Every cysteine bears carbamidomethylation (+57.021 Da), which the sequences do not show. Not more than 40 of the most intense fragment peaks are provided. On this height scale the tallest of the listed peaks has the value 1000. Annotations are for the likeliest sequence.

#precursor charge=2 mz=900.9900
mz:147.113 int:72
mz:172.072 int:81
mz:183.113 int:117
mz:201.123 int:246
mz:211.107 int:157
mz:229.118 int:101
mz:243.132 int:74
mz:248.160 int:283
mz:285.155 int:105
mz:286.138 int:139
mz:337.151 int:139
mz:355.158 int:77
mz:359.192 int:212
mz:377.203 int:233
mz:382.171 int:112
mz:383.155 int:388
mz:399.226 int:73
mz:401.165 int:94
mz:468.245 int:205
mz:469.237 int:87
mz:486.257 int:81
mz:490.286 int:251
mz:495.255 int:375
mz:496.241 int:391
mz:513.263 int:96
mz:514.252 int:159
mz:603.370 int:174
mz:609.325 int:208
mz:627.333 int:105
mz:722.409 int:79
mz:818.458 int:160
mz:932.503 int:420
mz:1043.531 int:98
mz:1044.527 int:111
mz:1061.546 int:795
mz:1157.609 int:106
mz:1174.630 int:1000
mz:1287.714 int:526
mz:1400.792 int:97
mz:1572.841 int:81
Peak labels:
mz,ion
147.11,y1
248.16,y2
377.20,y3
490.29,y4
603.37,y5
818.46,y7
932.50,y8
1061.55,y9
1174.63,y10
1287.71,y11
1400.79,y12
1572.84,y14
229.12,b2
286.14,b3
401.17,b4
514.25,b5
627.33,b6
359.19,y3-H2O
1043.53,y9-H2O
1044.53,y9-NH3
1157.61,y10-NH3
211.11,b2-H2O
383.16,b4-H2O
496.24,b5-H2O
609.33,b6-H2O
722.41,b7-H2O
201.12,a2
486.26,a5
243.13,internal LE
399.23,internal GN[Deamidated]LL
First choice: EVGN[Deamidated]LLLENSQLLETK - leaning, 75%; EVGNLLLENSQLLETK selected as M+1 - doubtful, 10%
Either deamidation, or the instrument picked a heavier isotope.
Neutral mass: 1799.965 Da

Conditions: The sample analysed here came from Homo sapiens. Cleavage enzyme: trypsin. Fragmentation was done with HCD.